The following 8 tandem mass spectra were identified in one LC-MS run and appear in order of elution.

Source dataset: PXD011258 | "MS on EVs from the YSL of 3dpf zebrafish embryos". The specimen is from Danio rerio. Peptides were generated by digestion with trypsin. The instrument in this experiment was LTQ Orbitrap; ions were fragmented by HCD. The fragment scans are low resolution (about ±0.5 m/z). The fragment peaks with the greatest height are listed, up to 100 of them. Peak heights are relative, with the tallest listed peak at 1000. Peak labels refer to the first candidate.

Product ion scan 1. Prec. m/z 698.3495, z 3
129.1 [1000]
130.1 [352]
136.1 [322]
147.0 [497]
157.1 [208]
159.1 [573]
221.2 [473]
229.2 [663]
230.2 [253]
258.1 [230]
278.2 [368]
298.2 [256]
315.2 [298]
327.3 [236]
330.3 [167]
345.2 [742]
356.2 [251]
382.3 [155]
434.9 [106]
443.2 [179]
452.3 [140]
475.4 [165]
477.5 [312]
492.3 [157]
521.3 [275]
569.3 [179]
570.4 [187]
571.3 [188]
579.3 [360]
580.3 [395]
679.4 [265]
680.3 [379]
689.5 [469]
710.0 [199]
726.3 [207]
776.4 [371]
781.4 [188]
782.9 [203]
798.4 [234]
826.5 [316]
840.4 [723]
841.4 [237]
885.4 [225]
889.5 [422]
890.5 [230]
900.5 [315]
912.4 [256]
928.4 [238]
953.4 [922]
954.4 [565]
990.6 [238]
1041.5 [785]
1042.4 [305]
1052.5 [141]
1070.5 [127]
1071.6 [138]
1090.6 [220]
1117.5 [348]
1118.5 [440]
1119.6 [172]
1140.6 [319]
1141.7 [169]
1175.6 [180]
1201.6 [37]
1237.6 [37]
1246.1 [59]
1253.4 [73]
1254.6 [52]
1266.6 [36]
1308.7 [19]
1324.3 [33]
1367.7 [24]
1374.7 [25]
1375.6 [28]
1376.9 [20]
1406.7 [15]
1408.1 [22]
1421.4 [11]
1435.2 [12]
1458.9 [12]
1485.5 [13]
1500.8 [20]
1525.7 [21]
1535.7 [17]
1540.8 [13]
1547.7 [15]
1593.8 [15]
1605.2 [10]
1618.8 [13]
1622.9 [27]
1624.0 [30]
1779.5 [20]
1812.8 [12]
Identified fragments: y1 = 147.0 | y3 = 345.2 | y4 = 492.3 | y5 = 579.3 | y6 = 726.3 | y7 = 840.4 | y8 = 953.4 | y8++ = 477.5 | y9 = 1052.5 | y13 = 1525.7 | y14 = 1622.9 | b2 = 157.1 | b7 = 798.4 | b8 = 912.4 | b9 = 1041.5 | b9++ = 521.3 | b10 = 1140.6 | b10++ = 571.3 | b12 = 1367.7 | b6-NH3 = 680.3 | b7-NH3 = 781.4 | a3 = 315.2 | a4 = 443.2 | a2 or y1-H2O = 129.1 | b6-H2O or y17+++ = 679.4 | imm(W) = 159.1 | y7 iso1 = 841.4 | y8 iso1 = 954.4 | b9 iso1 = 1042.4 | b10 iso1 = 1141.7 | y14 iso1 = 1624.0
Top hit: GVWKPETNEVLNM(+15.99)SFPTK
Confidence in the match: 0.99
Other possibilities: none close
Formula: C94H145N23O29S | Calculated monoisotopic mass: 2092.0299 Da | Cleavages seen: 13 of 17 | Observed mass: 2092.027 Da

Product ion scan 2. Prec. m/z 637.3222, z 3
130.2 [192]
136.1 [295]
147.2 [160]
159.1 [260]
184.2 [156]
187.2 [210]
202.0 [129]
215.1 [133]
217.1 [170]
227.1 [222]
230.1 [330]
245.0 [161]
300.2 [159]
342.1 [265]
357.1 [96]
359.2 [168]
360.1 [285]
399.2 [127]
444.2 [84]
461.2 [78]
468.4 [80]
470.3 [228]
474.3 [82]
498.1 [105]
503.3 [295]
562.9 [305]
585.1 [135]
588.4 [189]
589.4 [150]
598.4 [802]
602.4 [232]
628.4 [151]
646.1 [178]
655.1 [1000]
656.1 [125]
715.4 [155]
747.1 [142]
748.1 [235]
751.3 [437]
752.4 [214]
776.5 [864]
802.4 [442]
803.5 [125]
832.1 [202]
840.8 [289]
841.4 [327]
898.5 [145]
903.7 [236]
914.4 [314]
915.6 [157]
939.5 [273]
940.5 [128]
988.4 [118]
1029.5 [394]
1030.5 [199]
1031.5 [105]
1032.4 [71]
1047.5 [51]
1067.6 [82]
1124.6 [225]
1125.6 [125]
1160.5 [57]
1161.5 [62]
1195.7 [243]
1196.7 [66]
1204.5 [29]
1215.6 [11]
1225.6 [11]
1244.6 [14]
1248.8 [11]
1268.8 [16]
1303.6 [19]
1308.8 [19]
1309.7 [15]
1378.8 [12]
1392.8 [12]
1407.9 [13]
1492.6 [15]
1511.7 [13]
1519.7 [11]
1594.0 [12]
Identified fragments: y4 = 503.3 | y5 = 602.4 | y7 = 802.4 | y8 = 939.5 | y8++ = 470.3 | y9 = 1067.6 | y10 = 1124.6 | y10++ = 562.9 | y11 = 1195.7 | y14++ = 776.5 | y15++ = 841.4 | y16++ = 898.5 | b2 = 230.1 | b3 = 359.2 | y8-H2O++ = 461.2 | y15-H2O++ = 832.1 | b3-NH3 = 342.1 | a2 = 202.0 | y11++ or b11++ = 598.4 | y12++ or b12++ = 655.1 | y6 or b6 = 715.4 | y13++ or b14++ = 748.1 | imm(W) = 159.1 | y7 iso1 = 803.5 | y8 iso1 = 940.5 | y10 iso1 = 1125.6 | y11 iso1 = 1196.7
Top hit: NDEGWLAGQHSLVSQLR
Confidence in the match: 0.99
Other possibilities: none close
Formula: C82H128N26O27 | Calculated monoisotopic mass: 1908.9442 Da | Cleavages seen: 10 of 16 | Observed mass: 1908.945 Da

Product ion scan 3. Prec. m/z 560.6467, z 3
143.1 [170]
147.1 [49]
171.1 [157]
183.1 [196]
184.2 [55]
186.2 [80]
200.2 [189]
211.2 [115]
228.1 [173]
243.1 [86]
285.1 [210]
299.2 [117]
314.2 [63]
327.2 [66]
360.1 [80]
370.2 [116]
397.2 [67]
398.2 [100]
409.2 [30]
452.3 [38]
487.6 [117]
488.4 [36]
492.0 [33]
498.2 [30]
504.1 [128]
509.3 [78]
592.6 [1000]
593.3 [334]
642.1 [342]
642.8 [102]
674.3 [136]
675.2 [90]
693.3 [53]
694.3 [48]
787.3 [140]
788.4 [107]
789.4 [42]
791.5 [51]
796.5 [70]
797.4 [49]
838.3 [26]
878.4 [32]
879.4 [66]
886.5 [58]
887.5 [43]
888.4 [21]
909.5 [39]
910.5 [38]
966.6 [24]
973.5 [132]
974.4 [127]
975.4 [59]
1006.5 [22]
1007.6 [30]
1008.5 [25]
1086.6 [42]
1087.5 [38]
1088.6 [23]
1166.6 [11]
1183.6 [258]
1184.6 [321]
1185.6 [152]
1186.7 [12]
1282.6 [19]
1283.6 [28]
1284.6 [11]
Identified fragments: y5 = 674.3 | y6 = 787.3 | y7 = 886.5 | y8 = 973.5 | y8++ = 487.6 | y9 = 1086.6 | y10 = 1183.6 | y10++ = 592.6 | y11 = 1282.6 | y11++ = 642.1 | b2 = 171.1 | b3 = 285.1 | b4 = 398.2 | b10 = 1006.5 | y3-NH3 = 360.1 | a2 = 143.1 | a4 = 370.2 | b10++ or y13+++ = 504.1
Top hit: VANIVPLSVLHC(+57.02)TTR
Confidence in the match: 0.99
Other possibilities: none close
Formula: C73H126N22O21S | Calculated monoisotopic mass: 1678.9189 Da | Cleavages seen: 9 of 14 | Observed mass: 1678.918 Da

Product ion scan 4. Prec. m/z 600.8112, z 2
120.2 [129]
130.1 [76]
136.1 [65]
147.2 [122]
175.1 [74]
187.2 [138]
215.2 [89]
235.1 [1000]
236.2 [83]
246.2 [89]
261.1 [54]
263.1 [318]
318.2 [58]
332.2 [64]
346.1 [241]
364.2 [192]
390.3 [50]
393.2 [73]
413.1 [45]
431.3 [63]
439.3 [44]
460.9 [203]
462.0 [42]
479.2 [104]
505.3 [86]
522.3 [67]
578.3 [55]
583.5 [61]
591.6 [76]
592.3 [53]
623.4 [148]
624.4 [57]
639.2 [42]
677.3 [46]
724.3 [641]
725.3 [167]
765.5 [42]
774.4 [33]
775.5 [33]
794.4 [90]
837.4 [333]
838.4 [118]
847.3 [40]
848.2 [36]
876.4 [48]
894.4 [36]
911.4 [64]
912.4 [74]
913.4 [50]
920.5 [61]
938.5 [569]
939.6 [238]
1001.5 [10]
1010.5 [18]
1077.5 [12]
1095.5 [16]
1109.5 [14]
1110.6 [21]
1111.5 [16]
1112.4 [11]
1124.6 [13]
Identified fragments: y1 = 147.2 | y2 = 246.2 | y3 = 393.2 | y4 = 522.3 | y5 = 623.4 | y6 = 724.3 | y7 = 837.4 | y8 = 938.5 | b2 = 263.1 | b3 = 364.2 | b5 = 578.3 | y1-NH3 = 130.1 | y4-NH3 = 505.3 | y8-H2O = 920.5 | y8-H2O++ = 460.9 | b3-H2O = 346.1 | a2 = 235.1 | imm(F) = 120.2 | y5 iso1 = 624.4 | y6 iso1 = 725.3 | y7 iso1 = 838.4 | y8 iso1 = 939.6
Top hit: DFTLTTEFVK
Confidence in the match: 0.99
Other possibilities: none close
Formula: C56H85N11O18 | Calculated monoisotopic mass: 1199.6074 Da | Cleavages seen: 8 of 9 | Observed mass: 1199.608 Da

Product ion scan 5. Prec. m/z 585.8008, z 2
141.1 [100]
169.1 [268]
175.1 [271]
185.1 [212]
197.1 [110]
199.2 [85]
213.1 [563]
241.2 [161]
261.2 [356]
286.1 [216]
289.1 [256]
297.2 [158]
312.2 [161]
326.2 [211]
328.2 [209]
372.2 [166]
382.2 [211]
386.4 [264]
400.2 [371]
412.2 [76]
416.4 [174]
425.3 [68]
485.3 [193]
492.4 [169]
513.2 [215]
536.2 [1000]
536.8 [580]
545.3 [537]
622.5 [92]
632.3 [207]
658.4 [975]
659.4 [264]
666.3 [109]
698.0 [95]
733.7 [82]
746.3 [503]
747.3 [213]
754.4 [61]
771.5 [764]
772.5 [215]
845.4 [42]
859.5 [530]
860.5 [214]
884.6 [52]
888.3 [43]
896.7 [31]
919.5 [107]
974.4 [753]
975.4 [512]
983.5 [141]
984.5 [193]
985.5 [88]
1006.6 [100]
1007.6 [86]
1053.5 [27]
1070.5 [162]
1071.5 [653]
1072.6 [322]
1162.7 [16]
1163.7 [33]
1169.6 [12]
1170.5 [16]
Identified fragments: y1 = 175.1 | y3 = 485.3 | y4 = 632.3 | y5 = 746.3 | y6 = 859.5 | y7 = 974.4 | y8 = 1071.5 | y8++ = 536.2 | b2 = 197.1 | b3 = 312.2 | b4 = 425.3 | y8-H2O = 1053.5 | a2 = 169.1 | y5 iso1 = 747.3 | y6 iso1 = 860.5 | y7 iso1 = 975.4 | y8 iso1 = 1072.6
Top hit: VPDINFFYR
Confidence in the match: 0.99
Other possibilities: none close
Formula: C57H79N13O14 | Calculated monoisotopic mass: 1169.5869 Da | Cleavages seen: 7 of 8 | Observed mass: 1169.587 Da

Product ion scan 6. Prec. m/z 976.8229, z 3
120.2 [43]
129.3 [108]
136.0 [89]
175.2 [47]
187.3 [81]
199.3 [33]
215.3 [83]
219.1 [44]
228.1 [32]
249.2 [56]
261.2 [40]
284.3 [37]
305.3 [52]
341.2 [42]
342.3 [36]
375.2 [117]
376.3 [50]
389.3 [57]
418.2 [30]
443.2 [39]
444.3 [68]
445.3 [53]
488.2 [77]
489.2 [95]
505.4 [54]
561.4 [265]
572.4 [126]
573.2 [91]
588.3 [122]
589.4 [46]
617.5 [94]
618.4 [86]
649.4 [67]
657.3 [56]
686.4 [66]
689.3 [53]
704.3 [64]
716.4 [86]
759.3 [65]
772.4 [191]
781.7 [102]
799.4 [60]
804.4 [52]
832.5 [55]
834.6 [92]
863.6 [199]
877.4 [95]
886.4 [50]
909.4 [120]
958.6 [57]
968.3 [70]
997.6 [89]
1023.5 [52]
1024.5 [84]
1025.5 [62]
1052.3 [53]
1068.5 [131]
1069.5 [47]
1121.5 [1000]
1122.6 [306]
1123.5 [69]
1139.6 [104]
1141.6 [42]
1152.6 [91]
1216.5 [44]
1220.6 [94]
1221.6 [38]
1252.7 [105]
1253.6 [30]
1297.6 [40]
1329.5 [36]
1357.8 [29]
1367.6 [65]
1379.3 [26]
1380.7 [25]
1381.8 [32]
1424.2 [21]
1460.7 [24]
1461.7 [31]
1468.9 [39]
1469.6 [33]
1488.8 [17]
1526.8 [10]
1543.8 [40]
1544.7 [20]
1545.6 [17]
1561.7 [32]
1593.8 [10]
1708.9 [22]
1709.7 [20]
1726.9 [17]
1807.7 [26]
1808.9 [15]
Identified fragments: y3 = 305.3 | y4 = 418.2 | y5 = 505.4 | y7 = 689.3 | y9 = 909.4 | y10 = 1024.5 | y11 = 1121.5 | y11++ = 561.4 | y12 = 1220.6 | y13 = 1367.6 | y14 = 1468.9 | y26++ = 1357.8 | b2 = 215.3 | b4 = 443.2 | b6 = 657.3 | b13 = 1297.6 | b13++ = 649.4 | b14 = 1460.7 | b15 = 1561.7 | b15++ = 781.7 | b16 = 1708.9 | b17 = 1807.7 | y5-NH3 = 488.2 | y8-H2O = 834.6 | b15-H2O = 1543.8 | b15-H2O++ = 772.4 | a2 = 187.3 | imm(F) = 120.2 | imm(Y) = 136.0 | y10 iso1 = 1025.5 | y11 iso1 = 1122.6 | y12 iso1 = 1221.6 | b17 iso1 = 1808.9
Top hit: LTIDDVKPGDAGDYTFVPDGYALSISAK
Confidence in the match: 0.99
Other possibilities: none close
Formula: C132H202N30O45 | Calculated monoisotopic mass: 2927.4440 Da | Cleavages seen: 14 of 27 | Observed mass: 2927.447 Da

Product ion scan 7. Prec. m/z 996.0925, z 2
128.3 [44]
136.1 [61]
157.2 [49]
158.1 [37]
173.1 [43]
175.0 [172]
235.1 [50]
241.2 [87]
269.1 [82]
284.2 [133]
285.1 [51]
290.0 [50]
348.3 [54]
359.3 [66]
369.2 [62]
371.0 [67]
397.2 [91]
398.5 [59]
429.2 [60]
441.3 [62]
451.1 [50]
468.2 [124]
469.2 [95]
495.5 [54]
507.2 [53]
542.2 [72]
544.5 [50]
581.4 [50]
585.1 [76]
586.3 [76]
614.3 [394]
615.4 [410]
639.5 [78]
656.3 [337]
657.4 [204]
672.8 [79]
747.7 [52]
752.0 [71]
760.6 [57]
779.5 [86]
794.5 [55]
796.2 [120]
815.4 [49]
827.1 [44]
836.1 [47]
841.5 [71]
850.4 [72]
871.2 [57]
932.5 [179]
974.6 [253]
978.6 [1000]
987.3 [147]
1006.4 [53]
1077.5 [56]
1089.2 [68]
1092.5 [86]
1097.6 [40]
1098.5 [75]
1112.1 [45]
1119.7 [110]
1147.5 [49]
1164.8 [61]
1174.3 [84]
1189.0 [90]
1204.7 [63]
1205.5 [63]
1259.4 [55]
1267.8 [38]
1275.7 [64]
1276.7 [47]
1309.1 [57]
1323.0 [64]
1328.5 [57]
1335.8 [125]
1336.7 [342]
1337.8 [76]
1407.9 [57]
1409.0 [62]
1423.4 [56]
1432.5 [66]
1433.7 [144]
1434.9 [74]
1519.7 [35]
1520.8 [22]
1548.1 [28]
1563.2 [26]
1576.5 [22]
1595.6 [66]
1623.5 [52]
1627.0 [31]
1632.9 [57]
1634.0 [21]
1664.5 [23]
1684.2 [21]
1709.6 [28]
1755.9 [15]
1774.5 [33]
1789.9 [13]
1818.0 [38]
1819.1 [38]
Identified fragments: y1 = 175.0 | y3 = 359.3 | y6 = 656.3 | y10 = 1097.6 | b2 = 173.1 | b5 = 429.2 | b6 = 542.2 | b13 = 1335.8 | b15 = 1519.7 | b16 = 1632.9 | parent-H2O++ = 987.3 | b15 iso1 = 1520.8
Top hit: TAANALPVRVQVDAILALR
Confidence in the match: 0.90
Other possibilities: none close
Formula: C88H155N27O25 | Calculated monoisotopic mass: 1990.1687 Da | Cleavages seen: 8 of 18 | Observed mass: 1990.170 Da

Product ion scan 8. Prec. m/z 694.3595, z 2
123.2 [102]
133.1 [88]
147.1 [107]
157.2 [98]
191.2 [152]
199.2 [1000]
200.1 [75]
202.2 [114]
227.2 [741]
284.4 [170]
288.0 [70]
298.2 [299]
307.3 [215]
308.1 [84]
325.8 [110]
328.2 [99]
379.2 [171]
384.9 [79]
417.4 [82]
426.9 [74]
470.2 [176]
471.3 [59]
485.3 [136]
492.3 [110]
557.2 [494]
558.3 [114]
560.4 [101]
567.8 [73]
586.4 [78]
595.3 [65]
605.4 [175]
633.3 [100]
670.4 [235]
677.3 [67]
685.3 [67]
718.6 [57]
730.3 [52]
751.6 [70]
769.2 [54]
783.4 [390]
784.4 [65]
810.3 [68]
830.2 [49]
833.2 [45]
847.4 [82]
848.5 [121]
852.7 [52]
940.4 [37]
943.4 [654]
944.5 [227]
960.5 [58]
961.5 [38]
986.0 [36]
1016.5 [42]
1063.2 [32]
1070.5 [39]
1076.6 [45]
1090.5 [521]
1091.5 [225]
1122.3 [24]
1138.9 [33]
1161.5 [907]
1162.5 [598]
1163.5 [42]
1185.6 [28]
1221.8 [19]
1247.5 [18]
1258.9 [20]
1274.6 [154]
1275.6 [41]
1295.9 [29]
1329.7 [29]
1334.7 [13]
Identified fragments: y1 = 147.1 | y2 = 307.3 | y3 = 470.2 | y4 = 557.2 | y5 = 670.4 | y6 = 783.4 | y7 = 943.4 | y8 = 1090.5 | y9 = 1161.5 | y10 = 1274.6 | b2 = 227.2 | b3 = 298.2 | b5 = 605.4 | a2 = 199.2 | a4 = 417.4 | parent-H2O++ = 685.3 | y3 iso1 = 471.3 | y4 iso1 = 558.3 | y6 iso1 = 784.4 | y7 iso1 = 944.5 | y8 iso1 = 1091.5 | y9 iso1 = 1162.5 | y10 iso1 = 1275.6
Top hit: LLAFC(+57.02)LLSYC(+57.02)K
Confidence in the match: 0.99
Other possibilities: none close
Formula: C64H102N14O16S2 | Calculated monoisotopic mass: 1386.7040 Da | Cleavages seen: 10 of 10 | Observed mass: 1386.704 Da